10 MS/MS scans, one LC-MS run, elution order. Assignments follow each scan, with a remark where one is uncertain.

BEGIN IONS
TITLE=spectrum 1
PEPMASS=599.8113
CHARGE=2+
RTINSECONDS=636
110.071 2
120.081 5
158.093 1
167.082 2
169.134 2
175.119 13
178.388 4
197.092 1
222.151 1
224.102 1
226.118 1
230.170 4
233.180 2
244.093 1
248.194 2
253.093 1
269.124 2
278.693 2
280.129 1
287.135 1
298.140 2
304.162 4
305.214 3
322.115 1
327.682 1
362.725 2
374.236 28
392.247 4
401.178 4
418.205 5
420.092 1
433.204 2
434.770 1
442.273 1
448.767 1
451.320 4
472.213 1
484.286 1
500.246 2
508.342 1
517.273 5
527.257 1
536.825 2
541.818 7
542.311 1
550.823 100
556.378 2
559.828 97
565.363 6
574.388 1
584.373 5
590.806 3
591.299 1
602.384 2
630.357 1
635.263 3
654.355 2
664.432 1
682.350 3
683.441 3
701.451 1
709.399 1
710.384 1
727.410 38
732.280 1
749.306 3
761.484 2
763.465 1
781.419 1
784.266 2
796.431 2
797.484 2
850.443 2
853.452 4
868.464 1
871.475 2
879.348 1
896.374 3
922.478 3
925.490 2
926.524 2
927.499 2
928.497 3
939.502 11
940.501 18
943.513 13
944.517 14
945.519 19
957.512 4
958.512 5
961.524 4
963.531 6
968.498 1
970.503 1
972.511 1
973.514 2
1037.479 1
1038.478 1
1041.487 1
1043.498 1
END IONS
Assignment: (+304.21)-S(+79.97)PIVNER (0.95)
Modified residues: a TMTpro tag on the N-terminus and phosphorylation on S1 | Theoretical neutral mass: 1197.6079 Da | Matched intensity: 37% | Cleavages seen: 6 of 6
Peak labels: 158.093 y1-17 | 175.119 y1 | 287.135 y2-17 | 304.162 y2 | 305.214 intact tag | 401.178 y3-17 | 418.205 y3 | 472.213 b1 | 500.246 y4-17 | 517.273 y4 | 550.823 p-98^2+ | 584.373 b3-98 | 590.806 p-18^2+ | 591.299 p-17^2+ | 630.357 y5 | 654.355 a3 | 682.350 b3 | 683.441 b4-98 | 709.399 y6-18 | 710.384 y6-17 | 727.410 y6 | 781.419 b4 | 797.484 b5-98 | 926.524 b6-98

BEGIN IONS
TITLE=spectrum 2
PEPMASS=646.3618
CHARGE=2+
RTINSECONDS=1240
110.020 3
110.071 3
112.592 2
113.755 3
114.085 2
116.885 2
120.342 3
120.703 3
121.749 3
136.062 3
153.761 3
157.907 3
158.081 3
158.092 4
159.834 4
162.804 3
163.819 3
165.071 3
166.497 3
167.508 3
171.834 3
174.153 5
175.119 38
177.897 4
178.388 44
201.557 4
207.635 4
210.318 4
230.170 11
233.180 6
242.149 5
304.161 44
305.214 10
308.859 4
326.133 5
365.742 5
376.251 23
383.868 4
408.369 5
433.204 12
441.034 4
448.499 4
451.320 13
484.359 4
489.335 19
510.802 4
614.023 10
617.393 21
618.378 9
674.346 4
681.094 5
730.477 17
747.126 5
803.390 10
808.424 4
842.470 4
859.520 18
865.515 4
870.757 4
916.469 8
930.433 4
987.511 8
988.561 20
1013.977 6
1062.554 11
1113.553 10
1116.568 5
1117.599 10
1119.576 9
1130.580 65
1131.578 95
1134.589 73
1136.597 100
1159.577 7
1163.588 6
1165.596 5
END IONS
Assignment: (+304.21)-ALQLEEER (0.95)
Modified residues: a TMTpro tag on the N-terminus | Theoretical neutral mass: 1290.7104 Da | Matched intensity: 28% | Cleavages seen: 7 of 7 | Source protein: Ezrin (Ezr, P26040)
Peak labels: 158.092 y1-17 | 175.119 y1 | 304.161 y2 | 305.214 intact tag | 376.251 b1 | 433.204 y3 | 489.335 b2 | 617.393 b3 | 730.477 b4 | 803.390 y6 | 859.520 b5 | 916.469 y7 | 988.561 b6 | 1117.599 b7

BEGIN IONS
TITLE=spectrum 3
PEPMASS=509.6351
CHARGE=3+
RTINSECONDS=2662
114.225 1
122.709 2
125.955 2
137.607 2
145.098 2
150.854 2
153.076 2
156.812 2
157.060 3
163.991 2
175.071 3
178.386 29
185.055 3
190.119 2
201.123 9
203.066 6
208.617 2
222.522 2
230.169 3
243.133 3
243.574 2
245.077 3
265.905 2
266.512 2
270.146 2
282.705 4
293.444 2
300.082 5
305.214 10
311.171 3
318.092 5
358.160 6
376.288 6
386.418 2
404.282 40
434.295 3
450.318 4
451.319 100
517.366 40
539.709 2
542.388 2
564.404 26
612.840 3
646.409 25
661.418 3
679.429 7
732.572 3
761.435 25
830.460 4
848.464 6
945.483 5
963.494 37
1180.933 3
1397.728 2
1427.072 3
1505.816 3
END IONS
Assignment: (+304.21)-VLEDSDLK(+304.21) (0.98)
Modified residues: a TMTpro tag on the N-terminus and a TMTpro tag on K8 | Theoretical neutral mass: 1525.8849 Da | Matched intensity: 78% | Cleavages seen: 7 of 7 | Source protein: Endoplasmic reticulum chaperone BiP (Hspa5, P20029)
Peak labels: 175.071 internal DS-28 | 185.055 internal DS-18 | 203.066 internal DS | 243.133 internal LE | 245.077 internal ED | 282.705 y2^2+ | 300.082 internal DSD-18 | 305.214 intact tag | 318.092 internal DSD | 358.160 internal LED | 376.288 a1 | 404.282 b1 | 434.295 y1-17 | 451.319 y1 | 517.366 b2 | 564.404 y2 | 646.409 b3 | 661.418 y3-18 | 679.429 y3 | 761.435 b4 | 830.460 b5-18 | 848.464 b5 | 945.483 b6-18 | 963.494 b6

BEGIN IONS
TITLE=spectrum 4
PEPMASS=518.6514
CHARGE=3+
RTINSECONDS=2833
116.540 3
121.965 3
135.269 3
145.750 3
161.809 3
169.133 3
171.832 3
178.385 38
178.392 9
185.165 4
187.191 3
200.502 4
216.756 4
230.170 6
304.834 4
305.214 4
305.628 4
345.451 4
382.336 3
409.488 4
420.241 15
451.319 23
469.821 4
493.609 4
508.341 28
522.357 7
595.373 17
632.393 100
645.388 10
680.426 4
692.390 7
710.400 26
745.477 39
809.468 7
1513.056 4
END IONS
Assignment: (+304.21)-DVIIVDSGK(+304.21) (0.99)
Modified residues: a TMTpro tag on the N-terminus and a TMTpro tag on K9 | Theoretical neutral mass: 1552.9322 Da | Matched intensity: 66% | Cleavages seen: 7 of 8 | Source protein: Peptidyl-prolyl cis-trans isomerase B (Ppib, P24369)
Peak labels: 305.214 intact tag | 420.241 b1 | 451.319 y1 | 508.341 y2 | 595.373 y3 | 632.393 b3 | 692.390 y4-18 | 710.400 y4 | 745.477 b4 | 809.468 y5

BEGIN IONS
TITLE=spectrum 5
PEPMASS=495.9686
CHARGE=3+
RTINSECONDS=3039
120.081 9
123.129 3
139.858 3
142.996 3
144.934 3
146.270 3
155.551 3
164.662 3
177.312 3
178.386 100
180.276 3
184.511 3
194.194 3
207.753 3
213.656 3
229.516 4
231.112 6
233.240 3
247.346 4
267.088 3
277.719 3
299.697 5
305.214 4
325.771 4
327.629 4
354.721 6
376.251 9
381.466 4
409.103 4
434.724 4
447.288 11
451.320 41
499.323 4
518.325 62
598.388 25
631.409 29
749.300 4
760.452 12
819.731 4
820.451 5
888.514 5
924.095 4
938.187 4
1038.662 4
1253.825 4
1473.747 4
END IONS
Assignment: (+304.21)-AAALEQFK(+304.21) (0.98)
Modified residues: a TMTpro tag on the N-terminus and a TMTpro tag on K8 | Theoretical neutral mass: 1484.8848 Da | Matched intensity: 48% | Cleavages seen: 7 of 7 | Source protein: NAD(P) transhydrogenase, mitochondrial (Nnt, Q61941)
Peak labels: 120.081 Imm-F | 299.697 y2^2+ | 305.214 intact tag | 376.251 b1 | 447.288 b2 | 451.320 y1 | 518.325 b3 | 598.388 y2 | 631.409 b4 | 760.452 b5 | 888.514 b6

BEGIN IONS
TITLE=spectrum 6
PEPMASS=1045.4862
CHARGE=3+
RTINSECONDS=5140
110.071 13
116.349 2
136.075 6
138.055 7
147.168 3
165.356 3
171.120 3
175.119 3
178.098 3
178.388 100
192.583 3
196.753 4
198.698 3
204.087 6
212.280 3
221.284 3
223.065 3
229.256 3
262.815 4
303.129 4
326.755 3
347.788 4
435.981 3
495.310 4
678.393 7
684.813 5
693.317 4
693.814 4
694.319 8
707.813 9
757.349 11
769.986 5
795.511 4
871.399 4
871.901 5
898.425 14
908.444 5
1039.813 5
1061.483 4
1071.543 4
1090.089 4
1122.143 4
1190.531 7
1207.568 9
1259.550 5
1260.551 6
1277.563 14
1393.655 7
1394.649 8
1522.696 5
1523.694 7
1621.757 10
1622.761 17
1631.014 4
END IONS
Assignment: (+304.21)-EYWDYESHVVEWGNQDDYQLVR (0.99)
Modified residues: a TMTpro tag on the N-terminus | Theoretical neutral mass: 3133.4378 Da | Matched intensity: 46% | Cleavages seen: 12 of 21 | Source protein: Casein kinase II subunit alpha (Csnk2a1, Q60737)
Peak labels: 110.071 Imm-H | 136.075 Imm-Y | 175.119 y1 | 678.393 y5 | 707.813 b8^2+ | 757.349 b9^2+ | 871.399 b11^2+ | 871.901 b11^2+ M+1 | 898.425 b4 | 908.444 y7 | 1039.813 p-17^3+ | 1061.483 b5 | 1190.531 b6 | 1207.568 y10 | 1259.550 b7-18 | 1260.551 y20-18^2+ | 1277.563 b7 | 1393.655 y11 | 1394.649 y11 M+1 | 1522.696 y12 | 1523.694 y12 M+1 | 1621.757 y13 | 1622.761 y13 M+1

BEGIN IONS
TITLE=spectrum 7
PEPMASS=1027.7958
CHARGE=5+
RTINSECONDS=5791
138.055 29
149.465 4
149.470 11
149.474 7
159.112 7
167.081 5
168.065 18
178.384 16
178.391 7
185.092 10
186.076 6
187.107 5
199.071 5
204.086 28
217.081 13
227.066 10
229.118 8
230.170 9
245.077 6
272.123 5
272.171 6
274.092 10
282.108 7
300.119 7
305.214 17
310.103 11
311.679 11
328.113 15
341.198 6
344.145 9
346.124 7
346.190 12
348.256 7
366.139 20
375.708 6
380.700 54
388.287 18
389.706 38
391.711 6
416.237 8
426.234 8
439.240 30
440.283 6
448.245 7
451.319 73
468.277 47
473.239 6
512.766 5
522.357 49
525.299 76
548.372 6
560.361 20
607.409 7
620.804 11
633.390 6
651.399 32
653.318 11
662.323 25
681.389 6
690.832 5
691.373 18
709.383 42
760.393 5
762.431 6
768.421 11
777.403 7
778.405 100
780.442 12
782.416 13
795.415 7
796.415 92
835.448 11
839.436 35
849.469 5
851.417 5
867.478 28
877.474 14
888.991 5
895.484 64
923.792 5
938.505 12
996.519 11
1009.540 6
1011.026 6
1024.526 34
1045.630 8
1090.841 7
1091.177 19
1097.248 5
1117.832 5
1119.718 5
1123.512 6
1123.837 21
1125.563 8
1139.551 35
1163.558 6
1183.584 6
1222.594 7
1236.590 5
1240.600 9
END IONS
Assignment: unidentified

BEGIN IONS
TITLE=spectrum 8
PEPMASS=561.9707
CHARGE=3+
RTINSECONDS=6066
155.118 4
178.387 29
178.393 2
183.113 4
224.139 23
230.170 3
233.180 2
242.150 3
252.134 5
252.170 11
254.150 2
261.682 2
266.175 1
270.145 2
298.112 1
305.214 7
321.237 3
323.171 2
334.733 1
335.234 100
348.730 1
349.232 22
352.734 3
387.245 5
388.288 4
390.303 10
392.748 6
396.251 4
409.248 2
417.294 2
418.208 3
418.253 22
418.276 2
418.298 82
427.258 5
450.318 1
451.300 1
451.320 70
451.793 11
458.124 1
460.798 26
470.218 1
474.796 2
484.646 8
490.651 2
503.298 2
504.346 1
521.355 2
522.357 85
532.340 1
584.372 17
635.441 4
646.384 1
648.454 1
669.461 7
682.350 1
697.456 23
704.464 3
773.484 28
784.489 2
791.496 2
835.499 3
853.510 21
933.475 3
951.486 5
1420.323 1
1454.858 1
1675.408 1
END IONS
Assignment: none found

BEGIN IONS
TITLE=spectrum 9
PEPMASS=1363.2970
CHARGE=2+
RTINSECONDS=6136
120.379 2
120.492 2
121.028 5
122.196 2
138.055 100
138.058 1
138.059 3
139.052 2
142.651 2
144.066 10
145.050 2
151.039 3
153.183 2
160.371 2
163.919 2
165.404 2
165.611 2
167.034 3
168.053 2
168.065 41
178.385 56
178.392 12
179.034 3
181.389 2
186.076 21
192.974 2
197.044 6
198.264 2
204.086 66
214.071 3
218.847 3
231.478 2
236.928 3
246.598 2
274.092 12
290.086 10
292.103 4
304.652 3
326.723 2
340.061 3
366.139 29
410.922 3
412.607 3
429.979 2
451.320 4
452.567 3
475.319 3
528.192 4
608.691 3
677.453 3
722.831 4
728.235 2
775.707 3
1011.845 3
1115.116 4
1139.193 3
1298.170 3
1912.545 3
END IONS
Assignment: no reliable match

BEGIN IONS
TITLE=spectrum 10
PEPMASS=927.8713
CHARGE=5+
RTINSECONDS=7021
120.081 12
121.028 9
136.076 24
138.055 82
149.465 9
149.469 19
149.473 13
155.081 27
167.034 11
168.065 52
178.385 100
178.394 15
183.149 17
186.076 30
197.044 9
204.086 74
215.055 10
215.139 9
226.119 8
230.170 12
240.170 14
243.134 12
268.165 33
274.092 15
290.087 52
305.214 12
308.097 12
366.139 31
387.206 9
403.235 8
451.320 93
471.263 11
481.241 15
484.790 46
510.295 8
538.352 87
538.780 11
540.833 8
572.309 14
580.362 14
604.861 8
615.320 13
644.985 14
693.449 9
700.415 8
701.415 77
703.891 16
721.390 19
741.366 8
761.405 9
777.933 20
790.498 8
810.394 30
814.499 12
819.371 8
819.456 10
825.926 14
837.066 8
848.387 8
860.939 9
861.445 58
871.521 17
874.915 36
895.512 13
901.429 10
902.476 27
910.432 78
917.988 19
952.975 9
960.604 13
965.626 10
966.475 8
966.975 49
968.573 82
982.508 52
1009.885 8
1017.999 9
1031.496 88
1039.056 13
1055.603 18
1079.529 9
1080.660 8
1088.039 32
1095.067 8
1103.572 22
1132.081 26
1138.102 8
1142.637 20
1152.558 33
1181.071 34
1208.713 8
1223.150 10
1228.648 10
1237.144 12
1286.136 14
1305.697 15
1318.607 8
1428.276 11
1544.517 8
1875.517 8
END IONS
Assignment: unassigned

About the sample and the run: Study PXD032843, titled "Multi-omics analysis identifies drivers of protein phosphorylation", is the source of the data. The sample material stems from Mus musculus. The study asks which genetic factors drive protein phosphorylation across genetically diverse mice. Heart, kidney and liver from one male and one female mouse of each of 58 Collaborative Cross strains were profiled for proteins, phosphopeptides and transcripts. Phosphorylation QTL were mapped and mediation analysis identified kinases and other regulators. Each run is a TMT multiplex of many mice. Experimental condition: strain: Collaborative Cross strains (mixed in multiplex); material: kidney; treatment: fasted 6 hours; extract: Fe-NTA phosphopeptide enrichment; multiplexed samples: male and female mice of 58 Collaborative Cross strains plus pooled reference. Digested with trypsin. Fragmentation technique: HCD.